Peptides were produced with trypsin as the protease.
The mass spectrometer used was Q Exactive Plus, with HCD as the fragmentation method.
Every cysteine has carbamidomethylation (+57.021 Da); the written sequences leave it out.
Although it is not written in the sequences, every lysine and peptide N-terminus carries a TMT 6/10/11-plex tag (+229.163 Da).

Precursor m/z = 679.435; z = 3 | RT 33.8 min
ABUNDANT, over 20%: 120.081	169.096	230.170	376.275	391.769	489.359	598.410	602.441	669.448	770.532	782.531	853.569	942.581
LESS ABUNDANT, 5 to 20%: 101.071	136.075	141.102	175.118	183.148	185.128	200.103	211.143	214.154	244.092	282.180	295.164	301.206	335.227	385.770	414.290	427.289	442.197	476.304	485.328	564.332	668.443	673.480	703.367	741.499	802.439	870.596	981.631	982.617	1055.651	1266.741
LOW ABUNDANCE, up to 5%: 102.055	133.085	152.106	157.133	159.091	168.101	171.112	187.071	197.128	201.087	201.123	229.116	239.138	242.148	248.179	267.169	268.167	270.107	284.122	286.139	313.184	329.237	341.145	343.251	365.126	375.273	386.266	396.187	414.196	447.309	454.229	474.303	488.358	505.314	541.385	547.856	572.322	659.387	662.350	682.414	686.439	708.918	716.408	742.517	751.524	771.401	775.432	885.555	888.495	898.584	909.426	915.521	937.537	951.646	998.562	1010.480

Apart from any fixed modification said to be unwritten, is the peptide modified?
No, none to report.

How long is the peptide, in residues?
It contains 16 residues.

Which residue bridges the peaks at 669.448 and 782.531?
The peaks are 113.083 apart, matching leucine or isoleucine (L/I) with residue mass 113.084.

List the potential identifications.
{"ALALALAQLGDPAILK": "high, 99%"}

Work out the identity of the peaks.
101.071: imm. Q
141.102: int. PA-CO
157.133: int. LA-CO
169.096: int. PA
171.112: int. LG
185.128: int. LA
200.103: int. AQ
214.154: int. QL-CO
230.170: whole tag
242.148: int. QL
270.107: int. GDP
282.180: int. PAI
284.122: int. DPA
286.139: int. LGD
301.206: b1
313.184: int. LAQ
341.145: int. GDPA
376.275: y1
385.770: y5^2+
414.196: int. QLGD
414.290: b2
485.328: b3
489.359: y2
598.410: b4
602.441: y3
669.448: b5
673.480: y4
770.532: y5
782.531: b6
853.569: b7
885.555: y6
942.581: y7
981.631: b8